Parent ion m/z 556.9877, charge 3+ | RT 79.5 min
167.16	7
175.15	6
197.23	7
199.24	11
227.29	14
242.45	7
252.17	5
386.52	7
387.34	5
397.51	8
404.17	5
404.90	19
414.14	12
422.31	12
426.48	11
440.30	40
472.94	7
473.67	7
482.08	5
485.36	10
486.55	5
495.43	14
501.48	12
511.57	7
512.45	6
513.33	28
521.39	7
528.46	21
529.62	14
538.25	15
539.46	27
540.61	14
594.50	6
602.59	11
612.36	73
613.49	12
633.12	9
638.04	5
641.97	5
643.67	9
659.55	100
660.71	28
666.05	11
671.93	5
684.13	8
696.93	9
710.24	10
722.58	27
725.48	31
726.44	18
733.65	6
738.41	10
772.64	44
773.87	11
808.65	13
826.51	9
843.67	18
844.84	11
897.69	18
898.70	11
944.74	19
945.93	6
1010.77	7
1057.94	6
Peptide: (+57.02)-HGC(+57.02)TVLTALGTILKK
Conf.: 45%
Other contenders: H(+57.02)GC(+57.02)TVLTALGTILKK (40%); other (15%)
Protein: Myoglobin (Mb, P04247) | Position in protein: 65-79 | Species: Mus musculus
Peak labels for the first candidate:
y4: 501.48
y5: 602.59
y6: 659.55
y7: 772.64
y8: 843.67
y8^2: 422.31
y9: 944.74
y9^2: 472.94
y10: 1057.94
y14^2: 738.41
b2: 252.17
b4: 513.33
b5: 612.36
b6: 725.48
b7: 826.51
b7-H2O^2: 404.90
b8-H2O^2: 440.30
a1: 167.16
b5 isotope: 613.49
y6 isotope: 660.71
b6 isotope: 726.44
y8 isotope: 844.84
y9 isotope: 945.93

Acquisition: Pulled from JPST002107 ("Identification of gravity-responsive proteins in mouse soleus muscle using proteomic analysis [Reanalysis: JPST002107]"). The biological source of the sample is Mus musculus. The proteins underwent trypsin digestion. Tandem mass spectra were obtained on LTQ Orbitrap Elite. Fragment tolerance: 0.5 m/z.